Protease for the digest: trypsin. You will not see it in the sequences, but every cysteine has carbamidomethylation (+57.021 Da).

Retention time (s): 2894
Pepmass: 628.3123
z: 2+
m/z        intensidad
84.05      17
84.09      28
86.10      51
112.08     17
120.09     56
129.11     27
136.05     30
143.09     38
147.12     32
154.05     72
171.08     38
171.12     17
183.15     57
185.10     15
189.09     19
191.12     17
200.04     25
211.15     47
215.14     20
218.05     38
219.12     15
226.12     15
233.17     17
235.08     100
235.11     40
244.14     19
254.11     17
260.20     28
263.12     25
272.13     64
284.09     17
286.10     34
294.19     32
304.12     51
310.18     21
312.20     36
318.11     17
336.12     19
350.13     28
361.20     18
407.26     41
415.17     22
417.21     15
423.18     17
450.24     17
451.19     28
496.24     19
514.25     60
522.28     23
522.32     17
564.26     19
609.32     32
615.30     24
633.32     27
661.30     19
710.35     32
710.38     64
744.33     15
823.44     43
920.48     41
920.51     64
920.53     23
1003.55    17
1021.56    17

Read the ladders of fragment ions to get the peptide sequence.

Given a precursor m/z of 628.3123 and a charge of 2+, the neutral mass equals 1254.610 Da.

Take water plus a proton (19.018) as the start and read the y series from the C-terminus:
y1 147.12: +128.10 = K
y2 260.20: +113.08 = L/I
y3 407.26: +147.06 = F
y4 522.28: +115.02 = D
y5 609.32: +87.04 = S
y6 710.38: +101.06 = T
y8 920.51: +210.13 = a gap consistent with L/I + P
y9 1021.56: +101.05 = T
Gap between the last y ion and the whole peptide (MH+): 234.06 = a gap consistent with M(+15.99) + S

b ladder as read from the N-terminus, with a proton (1.007) as the base:
b2 235.08: +234.07 = a gap consistent with M(+15.99) + S
b3 336.12: +101.04 = T

Together the steps give <234.07>T<210.13>TSDFLK, with each open stretch written as its mass. L stands for leucine or isoleucine, which have the same mass.

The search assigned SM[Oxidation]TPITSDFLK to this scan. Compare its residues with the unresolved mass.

234.07 = SM[Oxidation] (calculated 234.067)
210.13 = PI (calculated 210.137)
The whole peptide comes to 1254.617 Da, against 1254.610 measured.

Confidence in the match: firm, 99%
Ion assignments: y1 at 147.12 | b2-CH4SO at 171.08 | b2 at 235.08 | y2 at 260.20 | internal TSD-H2O at 286.10 | internal TPI-H2O at 294.19 | internal TSD at 304.12 | internal TPI at 312.20 | b3-H2O at 318.11 | b3 at 336.12 | internal SDF at 350.13 | y3 at 407.26 | b4-H2O at 415.17 | internal TSDF at 451.19 | internal PITSD at 514.25 | y4 at 522.28 | y5 at 609.32 | y6 at 710.38 | y7 at 823.44 | y8 at 920.51 | y9-H2O at 1003.55 | y9 at 1021.56